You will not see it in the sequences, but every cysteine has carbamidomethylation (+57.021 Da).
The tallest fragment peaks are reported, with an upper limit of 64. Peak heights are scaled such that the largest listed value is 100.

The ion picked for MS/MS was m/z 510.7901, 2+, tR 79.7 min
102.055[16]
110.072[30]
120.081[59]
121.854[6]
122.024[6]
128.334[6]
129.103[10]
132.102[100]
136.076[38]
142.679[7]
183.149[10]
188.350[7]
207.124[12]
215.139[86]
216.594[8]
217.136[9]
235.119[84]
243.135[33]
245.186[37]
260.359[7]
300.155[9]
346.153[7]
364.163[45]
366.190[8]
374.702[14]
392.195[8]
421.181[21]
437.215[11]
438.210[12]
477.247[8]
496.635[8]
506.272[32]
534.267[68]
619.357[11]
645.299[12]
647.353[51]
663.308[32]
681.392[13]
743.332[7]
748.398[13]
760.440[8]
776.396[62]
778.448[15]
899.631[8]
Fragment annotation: y1 at 132.102, y2 at 245.186, y6 at 681.392, y7 at 778.448, b2 at 243.135, b4 at 477.247, b6 at 663.308, b7 at 776.396, y7-H2O at 760.440, b6-H2O at 645.299, a2 at 215.139, a7 at 748.398, internal PH-CO at 207.124, internal PH at 235.119, internal EGL at 300.155, internal EPH-H2O at 346.153, internal EPH at 364.163, internal PHEG at 421.181, internal HEGL at 437.215, internal PHEGL at 534.267, internal PHEGLL at 647.353, imm. E at 102.055, imm. H at 110.072
Call: LEPHEGLLL - firm, 99%
Modifications: none
Elemental formula: C47H77N11O14
Calculated monoisotopic mass: 1019.5651 Da
Mass error: +0.5 ppm
Explained intensity: 74%
Backbone bonds with an ion: 6 of 8
Termini: one end was not made by the enzyme
Stretches of unproven order: L1-E2, E5-G6

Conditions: Source organism: Homo sapiens. Protein cleavage by trypsin. MS instrument: Q Exactive HF | fragmentation: HCD.